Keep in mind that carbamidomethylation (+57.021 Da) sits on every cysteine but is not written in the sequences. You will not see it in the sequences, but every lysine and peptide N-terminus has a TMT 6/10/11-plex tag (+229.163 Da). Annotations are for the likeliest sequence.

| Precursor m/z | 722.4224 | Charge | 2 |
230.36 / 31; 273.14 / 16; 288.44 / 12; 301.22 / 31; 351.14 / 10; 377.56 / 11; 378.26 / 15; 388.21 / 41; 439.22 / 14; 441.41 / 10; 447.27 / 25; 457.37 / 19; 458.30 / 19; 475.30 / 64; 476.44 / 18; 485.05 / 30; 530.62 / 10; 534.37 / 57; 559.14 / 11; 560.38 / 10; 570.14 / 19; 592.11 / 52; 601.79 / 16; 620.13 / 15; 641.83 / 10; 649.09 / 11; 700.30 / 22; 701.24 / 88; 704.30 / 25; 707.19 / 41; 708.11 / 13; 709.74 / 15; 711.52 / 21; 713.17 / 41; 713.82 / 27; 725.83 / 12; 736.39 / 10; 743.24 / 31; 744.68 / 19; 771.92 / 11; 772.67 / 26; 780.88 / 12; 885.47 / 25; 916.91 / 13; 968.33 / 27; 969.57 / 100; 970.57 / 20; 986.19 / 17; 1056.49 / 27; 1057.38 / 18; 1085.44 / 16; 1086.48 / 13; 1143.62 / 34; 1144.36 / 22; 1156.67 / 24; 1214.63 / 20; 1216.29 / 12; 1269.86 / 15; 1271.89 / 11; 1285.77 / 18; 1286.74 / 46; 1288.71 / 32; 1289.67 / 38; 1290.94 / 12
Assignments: a1 = 273.14, b1 = 301.22, b2 = 388.21, a3 = 447.27, y4 = 458.30, b3 = 475.30, b3 iso1 = 476.44, b5 = 701.24, parent-H2O++ = 713.17, b7 = 885.47, y9 = 969.57, y9 iso1 = 970.57, y10 = 1056.49, y10 iso1 = 1057.38, b9 = 1085.44, b9 iso1 = 1086.48, y11 = 1143.62, b10 = 1156.67, b11 = 1269.86
Rank 1: ASSPEALTVAIR 99%
Modified residues: only the fixed ones
Elemental formula: C60[13C]4H111N16[15N]O20
Theoretical neutral mass: 1442.8296 Da
Matched intensity: 41%
Cleavages seen: 9 of 11

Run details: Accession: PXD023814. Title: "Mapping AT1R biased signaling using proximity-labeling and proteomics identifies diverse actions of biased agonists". The sample was sourced from Homo sapiens. Recorded for this sample: material: cells (streptavidin-enriched proximity-labeled proteins); genotype: doxycycline-inducible AT1R-APEX overexpression; extract: biotin-streptavidin enrichment; method: TMT multiplexed labeling, Orbitrap. Proteolysis: trypsin. Spectra were acquired by CID fragmentation. Fragment tolerance: 0.5 m/z.